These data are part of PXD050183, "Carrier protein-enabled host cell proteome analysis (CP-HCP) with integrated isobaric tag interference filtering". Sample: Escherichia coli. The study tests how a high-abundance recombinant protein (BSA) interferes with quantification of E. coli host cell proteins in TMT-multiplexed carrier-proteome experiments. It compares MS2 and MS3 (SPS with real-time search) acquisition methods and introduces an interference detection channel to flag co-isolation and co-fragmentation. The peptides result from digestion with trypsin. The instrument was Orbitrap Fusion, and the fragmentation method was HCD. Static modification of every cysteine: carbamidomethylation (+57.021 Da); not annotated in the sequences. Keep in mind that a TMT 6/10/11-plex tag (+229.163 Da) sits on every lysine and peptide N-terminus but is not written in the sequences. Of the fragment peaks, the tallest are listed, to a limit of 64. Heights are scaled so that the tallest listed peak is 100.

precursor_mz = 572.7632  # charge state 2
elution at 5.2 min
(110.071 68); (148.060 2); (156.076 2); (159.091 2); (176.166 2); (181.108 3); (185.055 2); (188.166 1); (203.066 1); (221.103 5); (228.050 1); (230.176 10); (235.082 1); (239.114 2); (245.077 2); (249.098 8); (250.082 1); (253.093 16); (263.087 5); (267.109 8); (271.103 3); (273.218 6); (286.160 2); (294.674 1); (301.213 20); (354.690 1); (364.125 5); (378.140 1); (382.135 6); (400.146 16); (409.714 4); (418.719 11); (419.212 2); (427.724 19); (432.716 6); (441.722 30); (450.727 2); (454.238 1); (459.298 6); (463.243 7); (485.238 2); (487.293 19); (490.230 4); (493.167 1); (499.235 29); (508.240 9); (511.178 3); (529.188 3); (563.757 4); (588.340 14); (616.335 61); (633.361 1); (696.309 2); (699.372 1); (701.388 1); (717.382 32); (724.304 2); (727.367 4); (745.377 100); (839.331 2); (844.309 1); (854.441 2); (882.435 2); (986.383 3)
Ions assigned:
ion	m/z
y1	148.06
y2	263.09
y3	400.15
y4	529.19
y6	844.31
b1	301.21
b2	487.29
b3	616.34
b4	745.38
b5	882.44
b5^2	441.72
b6^2	499.24
y2-18	245.08
y3-18	382.14
y4-18	511.18
b4-18	727.37
b5-18^2	432.72
b6-18^2	490.23
a1	273.22
a2	459.30
a3	588.34
a4	717.38
a5	854.44
prec-18^2	563.76
int(EH-28)	239.11
int(EH-18)	249.10
int(HD)	253.09
int(EH)	267.11
H immonium	110.07
W immonium	159.09
Peptide call: AWEEHDE
Confidence: 98%
Mods: only the fixed ones
Formula: C47[13C]4H70N11[15N]O18
Precursor mass error: +7.2 ppm
Matched intensity: 80%
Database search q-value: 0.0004
Source protein: Glycerol kinase (glpK, P0A6F4)
Residues: 496-502
Peptide ends: one end was not made by the enzyme